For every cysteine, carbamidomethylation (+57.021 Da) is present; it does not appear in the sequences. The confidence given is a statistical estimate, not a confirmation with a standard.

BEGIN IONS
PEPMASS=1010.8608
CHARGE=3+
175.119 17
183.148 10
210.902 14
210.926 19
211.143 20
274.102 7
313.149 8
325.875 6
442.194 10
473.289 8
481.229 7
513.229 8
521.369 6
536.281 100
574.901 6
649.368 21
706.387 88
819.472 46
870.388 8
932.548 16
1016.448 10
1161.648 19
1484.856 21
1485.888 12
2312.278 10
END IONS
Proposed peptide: SDAASVNWNAPSQAFPLITQLLGLPTYR
Estimated confidence: 0.90
Other contenders: none close
PTMs: none; Calculated mass: 3029.5611 Da; Error: -0.2 ppm; Explained intensity: 78%; Order taken from the database: S1-A3, A4-A10, P11-F15, P16-I18, T19-Q20, P25-Y27
Marked peaks: {"y_4": 536.281, "y_6": 706.387, "y_7": 819.472, "y_5": 649.368, "y_13": 1484.856, "internal PL": 211.143, "y_10": 1161.648, "y_1": 175.119, "y_8": 932.548, "internal PL-CO": 183.148, "b_10": 1016.448, "b_6-H2O": 513.229, "internal PSQ": 313.149, "b_3": 274.102}

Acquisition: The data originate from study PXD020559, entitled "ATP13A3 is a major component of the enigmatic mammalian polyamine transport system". The sample was sourced from Cricetulus griseus. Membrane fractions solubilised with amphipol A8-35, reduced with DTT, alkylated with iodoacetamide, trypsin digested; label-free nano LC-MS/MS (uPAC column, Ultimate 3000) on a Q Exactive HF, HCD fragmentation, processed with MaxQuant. Sample details: strain: CHO cells; material: cells; extract: membrane fraction. Proteolytic enzyme: trypsin. What were the spectra measured on? Q Exactive HF. Charge deconvolution was applied to those fragments whose charge was readable.